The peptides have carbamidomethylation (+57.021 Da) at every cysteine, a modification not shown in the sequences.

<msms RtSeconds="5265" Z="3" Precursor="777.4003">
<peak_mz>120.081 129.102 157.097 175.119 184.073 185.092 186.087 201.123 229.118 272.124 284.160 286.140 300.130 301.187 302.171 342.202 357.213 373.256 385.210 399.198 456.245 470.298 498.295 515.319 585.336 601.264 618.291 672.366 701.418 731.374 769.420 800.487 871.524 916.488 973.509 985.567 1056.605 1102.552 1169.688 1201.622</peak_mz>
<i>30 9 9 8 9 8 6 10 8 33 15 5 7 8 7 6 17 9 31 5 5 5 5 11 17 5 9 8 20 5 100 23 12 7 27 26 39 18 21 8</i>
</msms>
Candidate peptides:
  STLMNAIVNGQVEGFPSPDVVR 99%
PTMs: none
Elemental formula: C101H164N28O33S
Calculated mass: 2329.1736 Da
Intensity explained: 59%
Bonds covered: 12 of 21
Taxon: Phaffia rhodozyma
Precursor neutral mass: 2329.179 Da
Order taken from the database: S1-L3, M4-A6, V8-Q11, P18-D19
Peak identities: y7 = 769.420, y7++ = 385.210, imm(F) = 120.081, y9 = 973.509, y10 = 1102.552, y5 = 585.336, b3-H2O = 284.160, int VE-CO = 201.123, int PS-CO = 157.097, b6 = 618.291, y3 = 373.256, int VE = 229.118, int PS = 185.092, y6 = 672.366, y11 = 1201.622, y1 = 175.119, b3 = 302.171, int NGQ = 300.130, y8 = 916.488, int NA = 186.087, int VNGQ = 399.198, b6-NH3 = 601.264, b7 = 731.374, int VEG = 286.140

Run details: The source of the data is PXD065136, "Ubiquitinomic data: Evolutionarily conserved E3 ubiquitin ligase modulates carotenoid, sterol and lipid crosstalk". Sample source (organism): Phaffia rhodozyma. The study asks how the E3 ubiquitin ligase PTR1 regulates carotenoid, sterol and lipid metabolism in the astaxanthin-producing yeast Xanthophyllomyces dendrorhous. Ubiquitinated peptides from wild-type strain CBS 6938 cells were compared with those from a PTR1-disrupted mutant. Sample conditions: strain: CBS 6938; material: cells; time: 12 h culture; extract: K-ε-GG ubiquitin remnant peptide enrichment. Proteolysis was carried out with trypsin. Instrument: Q Exactive HF-X, HCD.